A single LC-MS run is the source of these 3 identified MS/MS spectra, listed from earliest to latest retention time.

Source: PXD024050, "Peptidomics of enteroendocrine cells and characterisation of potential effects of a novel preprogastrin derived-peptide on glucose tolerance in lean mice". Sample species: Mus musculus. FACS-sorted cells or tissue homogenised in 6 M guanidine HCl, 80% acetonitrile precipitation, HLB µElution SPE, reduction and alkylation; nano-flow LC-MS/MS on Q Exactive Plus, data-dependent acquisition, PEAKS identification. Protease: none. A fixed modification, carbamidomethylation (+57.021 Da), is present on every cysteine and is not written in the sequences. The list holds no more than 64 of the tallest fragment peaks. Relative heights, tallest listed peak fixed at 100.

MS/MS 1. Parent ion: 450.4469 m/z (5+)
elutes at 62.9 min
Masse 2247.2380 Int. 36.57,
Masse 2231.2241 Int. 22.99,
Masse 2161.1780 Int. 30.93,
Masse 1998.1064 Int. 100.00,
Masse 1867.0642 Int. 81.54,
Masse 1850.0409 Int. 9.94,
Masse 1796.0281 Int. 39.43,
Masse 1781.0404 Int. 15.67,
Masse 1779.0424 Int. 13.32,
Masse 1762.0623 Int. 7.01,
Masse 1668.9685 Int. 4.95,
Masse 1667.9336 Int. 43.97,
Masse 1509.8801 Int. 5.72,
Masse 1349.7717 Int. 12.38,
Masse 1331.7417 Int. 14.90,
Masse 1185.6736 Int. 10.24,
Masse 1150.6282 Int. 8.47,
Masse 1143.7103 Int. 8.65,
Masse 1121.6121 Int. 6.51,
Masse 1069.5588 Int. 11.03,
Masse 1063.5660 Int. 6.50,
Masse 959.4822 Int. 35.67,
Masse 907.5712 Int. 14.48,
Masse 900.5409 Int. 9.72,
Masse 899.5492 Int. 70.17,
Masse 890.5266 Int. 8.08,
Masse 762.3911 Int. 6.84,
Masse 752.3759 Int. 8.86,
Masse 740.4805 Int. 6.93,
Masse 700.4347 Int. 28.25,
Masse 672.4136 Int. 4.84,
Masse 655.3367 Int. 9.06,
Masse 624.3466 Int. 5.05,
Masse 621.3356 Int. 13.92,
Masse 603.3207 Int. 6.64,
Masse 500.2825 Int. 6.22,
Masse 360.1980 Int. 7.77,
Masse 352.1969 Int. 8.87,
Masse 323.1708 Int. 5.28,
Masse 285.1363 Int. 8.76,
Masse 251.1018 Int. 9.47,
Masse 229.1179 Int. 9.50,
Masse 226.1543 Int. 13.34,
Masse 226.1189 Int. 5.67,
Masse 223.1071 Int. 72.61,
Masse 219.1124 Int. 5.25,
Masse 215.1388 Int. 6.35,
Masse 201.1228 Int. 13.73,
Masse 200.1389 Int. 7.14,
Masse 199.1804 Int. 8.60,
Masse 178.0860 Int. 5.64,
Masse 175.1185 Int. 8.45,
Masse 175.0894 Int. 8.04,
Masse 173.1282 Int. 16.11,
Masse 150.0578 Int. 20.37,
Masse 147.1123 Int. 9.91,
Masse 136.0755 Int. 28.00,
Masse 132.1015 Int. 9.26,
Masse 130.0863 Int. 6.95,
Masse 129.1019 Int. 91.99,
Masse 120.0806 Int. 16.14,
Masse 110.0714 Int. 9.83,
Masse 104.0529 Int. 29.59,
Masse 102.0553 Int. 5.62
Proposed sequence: SYMAKGQRLCQPKPKVQTK [very likely, 90%]
Matched intensity: 53%
Stretches of unproven order: G6-K13, P14-T18
Peak annotations:
Masse 2247.2380 Int. 36.57 = ?,
Masse 2231.2241 Int. 22.99 = ?,
Masse 2161.1780 Int. 30.93 = y18,
Masse 1998.1064 Int. 100.00 = y17,
Masse 1867.0642 Int. 81.54 = y16,
Masse 1850.0409 Int. 9.94 = y16-NH3,
Masse 1796.0281 Int. 39.43 = y15,
Masse 1781.0404 Int. 15.67 = ?,
Masse 1779.0424 Int. 13.32 = ?,
Masse 1762.0623 Int. 7.01 = ?,
Masse 1668.9685 Int. 4.95 = ?,
Masse 1667.9336 Int. 43.97 = y14,
Masse 1509.8801 Int. 5.72 = ?,
Masse 1349.7717 Int. 12.38 = ?,
Masse 1331.7417 Int. 14.90 = ?,
Masse 1185.6736 Int. 10.24 = ?,
Masse 1150.6282 Int. 8.47 = ?,
Masse 1143.7103 Int. 8.65 = ?,
Masse 1121.6121 Int. 6.51 = ?,
Masse 1069.5588 Int. 11.03 = ?,
Masse 1063.5660 Int. 6.50 = ?,
Masse 959.4822 Int. 35.67 = ?,
Masse 907.5712 Int. 14.48 = y8-H2O,
Masse 900.5409 Int. 9.72 = ?,
Masse 899.5492 Int. 70.17 = ?,
Masse 890.5266 Int. 8.08 = ?,
Masse 762.3911 Int. 6.84 = ?,
Masse 752.3759 Int. 8.86 = ?,
Masse 740.4805 Int. 6.93 = ?,
Masse 700.4347 Int. 28.25 = y6,
Masse 672.4136 Int. 4.84 = ?,
Masse 655.3367 Int. 9.06 = ?,
Masse 624.3466 Int. 5.05 = ?,
Masse 621.3356 Int. 13.92 = ?,
Masse 603.3207 Int. 6.64 = ?,
Masse 500.2825 Int. 6.22 = ?,
Masse 360.1980 Int. 7.77 = ?,
Masse 352.1969 Int. 8.87 = ?,
Masse 323.1708 Int. 5.28 = ?,
Masse 285.1363 Int. 8.76 = ?,
Masse 251.1018 Int. 9.47 = b2,
Masse 229.1179 Int. 9.50 = ?,
Masse 226.1543 Int. 13.34 = int(PK),
Masse 226.1189 Int. 5.67 = int(QP),
Masse 223.1071 Int. 72.61 = a2,
Masse 219.1124 Int. 5.25 = ?,
Masse 215.1388 Int. 6.35 = ?,
Masse 201.1228 Int. 13.73 = ?,
Masse 200.1389 Int. 7.14 = int(AK),
Masse 199.1804 Int. 8.60 = ?,
Masse 178.0860 Int. 5.64 = ?,
Masse 175.1185 Int. 8.45 = ?,
Masse 175.0894 Int. 8.04 = ?,
Masse 173.1282 Int. 16.11 = ?,
Masse 150.0578 Int. 20.37 = ?,
Masse 147.1123 Int. 9.91 = y1,
Masse 136.0755 Int. 28.00 = immonium Y,
Masse 132.1015 Int. 9.26 = ?,
Masse 130.0863 Int. 6.95 = y1-NH3,
Masse 129.1019 Int. 91.99 = y1-H2O,
Masse 120.0806 Int. 16.14 = ?,
Masse 110.0714 Int. 9.83 = ?,
Masse 104.0529 Int. 29.59 = immonium M,
Masse 102.0553 Int. 5.62 = ?

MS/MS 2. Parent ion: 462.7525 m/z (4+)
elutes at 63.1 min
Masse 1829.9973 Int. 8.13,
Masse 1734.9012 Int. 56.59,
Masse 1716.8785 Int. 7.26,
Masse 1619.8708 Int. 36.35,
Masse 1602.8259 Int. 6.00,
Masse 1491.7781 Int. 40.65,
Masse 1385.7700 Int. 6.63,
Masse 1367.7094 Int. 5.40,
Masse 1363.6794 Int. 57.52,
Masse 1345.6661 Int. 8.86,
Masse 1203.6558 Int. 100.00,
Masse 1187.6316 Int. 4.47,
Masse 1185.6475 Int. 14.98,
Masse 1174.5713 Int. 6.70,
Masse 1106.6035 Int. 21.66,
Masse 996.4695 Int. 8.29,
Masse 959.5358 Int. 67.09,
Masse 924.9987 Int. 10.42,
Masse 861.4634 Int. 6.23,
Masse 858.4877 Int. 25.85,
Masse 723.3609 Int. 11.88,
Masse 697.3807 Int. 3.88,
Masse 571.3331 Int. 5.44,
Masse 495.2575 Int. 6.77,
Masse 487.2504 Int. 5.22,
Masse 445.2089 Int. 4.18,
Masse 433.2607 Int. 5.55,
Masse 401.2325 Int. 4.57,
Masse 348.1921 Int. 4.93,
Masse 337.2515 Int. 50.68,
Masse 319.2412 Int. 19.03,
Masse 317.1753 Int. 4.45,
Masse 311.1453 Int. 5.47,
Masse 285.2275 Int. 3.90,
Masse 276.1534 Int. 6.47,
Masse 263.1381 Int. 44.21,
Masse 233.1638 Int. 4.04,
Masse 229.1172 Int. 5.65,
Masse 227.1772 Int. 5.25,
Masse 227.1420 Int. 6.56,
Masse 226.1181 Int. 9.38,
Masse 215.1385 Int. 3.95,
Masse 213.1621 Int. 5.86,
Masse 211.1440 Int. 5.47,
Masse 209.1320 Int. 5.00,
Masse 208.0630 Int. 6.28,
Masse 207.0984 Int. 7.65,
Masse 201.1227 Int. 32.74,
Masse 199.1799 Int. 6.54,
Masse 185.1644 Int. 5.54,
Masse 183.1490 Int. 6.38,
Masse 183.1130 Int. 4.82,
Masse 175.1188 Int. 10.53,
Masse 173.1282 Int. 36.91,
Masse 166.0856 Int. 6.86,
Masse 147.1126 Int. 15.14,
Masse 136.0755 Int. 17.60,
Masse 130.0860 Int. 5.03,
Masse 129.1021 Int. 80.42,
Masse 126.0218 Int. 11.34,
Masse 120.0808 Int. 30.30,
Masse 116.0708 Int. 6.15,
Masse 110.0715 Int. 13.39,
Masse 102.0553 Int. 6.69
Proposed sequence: IDKKCPFTGNVSIRGR [near certain, 99%]
Matched intensity: 51%
Stretches of unproven order: N10-I13, R14-G15
Peak annotations:
Masse 1829.9973 Int. 8.13 = ?,
Masse 1734.9012 Int. 56.59 = y15,
Masse 1716.8785 Int. 7.26 = y15-H2O,
Masse 1619.8708 Int. 36.35 = y14,
Masse 1602.8259 Int. 6.00 = ?,
Masse 1491.7781 Int. 40.65 = y13,
Masse 1385.7700 Int. 6.63 = ?,
Masse 1367.7094 Int. 5.40 = ?,
Masse 1363.6794 Int. 57.52 = y12,
Masse 1345.6661 Int. 8.86 = y12-H2O,
Masse 1203.6558 Int. 100.00 = y11,
Masse 1187.6316 Int. 4.47 = ?,
Masse 1185.6475 Int. 14.98 = y11-H2O,
Masse 1174.5713 Int. 6.70 = ?,
Masse 1106.6035 Int. 21.66 = y10,
Masse 996.4695 Int. 8.29 = ?,
Masse 959.5358 Int. 67.09 = y9,
Masse 924.9987 Int. 10.42 = ?,
Masse 861.4634 Int. 6.23 = ?,
Masse 858.4877 Int. 25.85 = y8,
Masse 723.3609 Int. 11.88 = ?,
Masse 697.3807 Int. 3.88 = ?,
Masse 571.3331 Int. 5.44 = y5-NH3,
Masse 495.2575 Int. 6.77 = ?,
Masse 487.2504 Int. 5.22 = ?,
Masse 445.2089 Int. 4.18 = ?,
Masse 433.2607 Int. 5.55 = ?,
Masse 401.2325 Int. 4.57 = y7++,
Masse 348.1921 Int. 4.93 = ?,
Masse 337.2515 Int. 50.68 = ?,
Masse 319.2412 Int. 19.03 = ?,
Masse 317.1753 Int. 4.45 = ?,
Masse 311.1453 Int. 5.47 = ?,
Masse 285.2275 Int. 3.90 = ?,
Masse 276.1534 Int. 6.47 = ?,
Masse 263.1381 Int. 44.21 = ?,
Masse 233.1638 Int. 4.04 = ?,
Masse 229.1172 Int. 5.65 = b2,
Masse 227.1772 Int. 5.25 = ?,
Masse 227.1420 Int. 6.56 = ?,
Masse 226.1181 Int. 9.38 = ?,
Masse 215.1385 Int. 3.95 = ?,
Masse 213.1621 Int. 5.86 = ?,
Masse 211.1440 Int. 5.47 = ?,
Masse 209.1320 Int. 5.00 = ?,
Masse 208.0630 Int. 6.28 = ?,
Masse 207.0984 Int. 7.65 = ?,
Masse 201.1227 Int. 32.74 = a2,
Masse 199.1799 Int. 6.54 = ?,
Masse 185.1644 Int. 5.54 = ?,
Masse 183.1490 Int. 6.38 = ?,
Masse 183.1130 Int. 4.82 = ?,
Masse 175.1188 Int. 10.53 = y1,
Masse 173.1282 Int. 36.91 = ?,
Masse 166.0856 Int. 6.86 = ?,
Masse 147.1126 Int. 15.14 = ?,
Masse 136.0755 Int. 17.60 = ?,
Masse 130.0860 Int. 5.03 = y3+++,
Masse 129.1021 Int. 80.42 = ?,
Masse 126.0218 Int. 11.34 = ?,
Masse 120.0808 Int. 30.30 = immonium F,
Masse 116.0708 Int. 6.15 = ?,
Masse 110.0715 Int. 13.39 = ?,
Masse 102.0553 Int. 6.69 = ?

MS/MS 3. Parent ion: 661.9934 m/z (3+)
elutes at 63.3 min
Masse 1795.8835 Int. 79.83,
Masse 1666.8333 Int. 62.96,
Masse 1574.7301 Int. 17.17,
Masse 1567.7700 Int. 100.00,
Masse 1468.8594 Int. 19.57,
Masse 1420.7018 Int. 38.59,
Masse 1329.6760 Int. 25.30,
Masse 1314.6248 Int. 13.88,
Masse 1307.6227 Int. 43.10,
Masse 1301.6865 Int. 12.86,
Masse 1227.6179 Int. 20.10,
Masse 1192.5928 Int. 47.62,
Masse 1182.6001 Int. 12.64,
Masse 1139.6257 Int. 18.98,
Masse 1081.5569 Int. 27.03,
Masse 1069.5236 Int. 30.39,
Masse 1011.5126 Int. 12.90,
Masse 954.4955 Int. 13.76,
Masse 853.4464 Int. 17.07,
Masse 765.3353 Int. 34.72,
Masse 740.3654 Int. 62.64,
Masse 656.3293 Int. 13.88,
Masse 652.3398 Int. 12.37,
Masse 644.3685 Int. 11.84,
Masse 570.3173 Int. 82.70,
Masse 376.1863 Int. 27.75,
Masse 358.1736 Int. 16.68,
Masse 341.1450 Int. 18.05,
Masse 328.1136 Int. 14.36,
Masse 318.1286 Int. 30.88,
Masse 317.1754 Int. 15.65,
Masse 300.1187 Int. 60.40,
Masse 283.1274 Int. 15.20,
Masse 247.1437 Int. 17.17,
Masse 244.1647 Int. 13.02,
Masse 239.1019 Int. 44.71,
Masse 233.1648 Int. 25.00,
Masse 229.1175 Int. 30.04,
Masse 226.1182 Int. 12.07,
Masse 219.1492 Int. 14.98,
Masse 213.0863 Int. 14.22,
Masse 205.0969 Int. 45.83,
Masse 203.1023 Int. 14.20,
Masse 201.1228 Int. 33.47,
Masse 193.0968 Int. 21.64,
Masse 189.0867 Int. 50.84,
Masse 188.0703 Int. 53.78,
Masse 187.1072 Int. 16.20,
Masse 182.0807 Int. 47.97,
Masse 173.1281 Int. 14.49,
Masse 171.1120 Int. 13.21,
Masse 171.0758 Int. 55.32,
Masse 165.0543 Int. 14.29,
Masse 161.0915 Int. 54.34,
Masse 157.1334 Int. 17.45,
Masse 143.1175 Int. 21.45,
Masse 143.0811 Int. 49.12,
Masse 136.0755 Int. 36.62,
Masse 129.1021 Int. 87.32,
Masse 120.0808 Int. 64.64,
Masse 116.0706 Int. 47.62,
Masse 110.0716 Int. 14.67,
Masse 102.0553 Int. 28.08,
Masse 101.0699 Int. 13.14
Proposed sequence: STEVFLDGGKGKPQDSVGY [near certain, 99%]
Matched intensity: 54%
Source protein: Microsomal triglyceride transfer protein large subunit (Mttp, O08601)
Stretches of unproven order: S1-T2, G8-K12, P13-V17
Peak annotations:
Masse 1795.8835 Int. 79.83 = y17,
Masse 1666.8333 Int. 62.96 = y16,
Masse 1574.7301 Int. 17.17 = ?,
Masse 1567.7700 Int. 100.00 = y15,
Masse 1468.8594 Int. 19.57 = ?,
Masse 1420.7018 Int. 38.59 = y14,
Masse 1329.6760 Int. 25.30 = ?,
Masse 1314.6248 Int. 13.88 = ?,
Masse 1307.6227 Int. 43.10 = y13,
Masse 1301.6865 Int. 12.86 = ?,
Masse 1227.6179 Int. 20.10 = ?,
Masse 1192.5928 Int. 47.62 = y12,
Masse 1182.6001 Int. 12.64 = ?,
Masse 1139.6257 Int. 18.98 = ?,
Masse 1081.5569 Int. 27.03 = ?,
Masse 1069.5236 Int. 30.39 = ?,
Masse 1011.5126 Int. 12.90 = ?,
Masse 954.4955 Int. 13.76 = ?,
Masse 853.4464 Int. 17.07 = ?,
Masse 765.3353 Int. 34.72 = y7,
Masse 740.3654 Int. 62.64 = ?,
Masse 656.3293 Int. 13.88 = ?,
Masse 652.3398 Int. 12.37 = ?,
Masse 644.3685 Int. 11.84 = ?,
Masse 570.3173 Int. 82.70 = ?,
Masse 376.1863 Int. 27.75 = int(EVF),
Masse 358.1736 Int. 16.68 = int(DGGK),
Masse 341.1450 Int. 18.05 = int(PQD),
Masse 328.1136 Int. 14.36 = ?,
Masse 318.1286 Int. 30.88 = b3,
Masse 317.1754 Int. 15.65 = ?,
Masse 300.1187 Int. 60.40 = b3-H2O,
Masse 283.1274 Int. 15.20 = ?,
Masse 247.1437 Int. 17.17 = int(VF),
Masse 244.1647 Int. 13.02 = ?,
Masse 239.1019 Int. 44.71 = y2,
Masse 233.1648 Int. 25.00 = ?,
Masse 229.1175 Int. 30.04 = int(EV),
Masse 226.1182 Int. 12.07 = int(PQ),
Masse 219.1492 Int. 14.98 = int(VF-CO),
Masse 213.0863 Int. 14.22 = ?,
Masse 205.0969 Int. 45.83 = ?,
Masse 203.1023 Int. 14.20 = ?,
Masse 201.1228 Int. 33.47 = int(EV-CO),
Masse 193.0968 Int. 21.64 = ?,
Masse 189.0867 Int. 50.84 = b2,
Masse 188.0703 Int. 53.78 = ?,
Masse 187.1072 Int. 16.20 = int(SV),
Masse 182.0807 Int. 47.97 = y1,
Masse 173.1281 Int. 14.49 = ?,
Masse 171.1120 Int. 13.21 = ?,
Masse 171.0758 Int. 55.32 = b2-H2O,
Masse 165.0543 Int. 14.29 = ?,
Masse 161.0915 Int. 54.34 = a2,
Masse 157.1334 Int. 17.45 = ?,
Masse 143.1175 Int. 21.45 = ?,
Masse 143.0811 Int. 49.12 = ?,
Masse 136.0755 Int. 36.62 = immonium Y,
Masse 129.1021 Int. 87.32 = ?,
Masse 120.0808 Int. 64.64 = immonium F,
Masse 116.0706 Int. 47.62 = ?,
Masse 110.0716 Int. 14.67 = ?,
Masse 102.0553 Int. 28.08 = immonium E,
Masse 101.0699 Int. 13.14 = immonium Q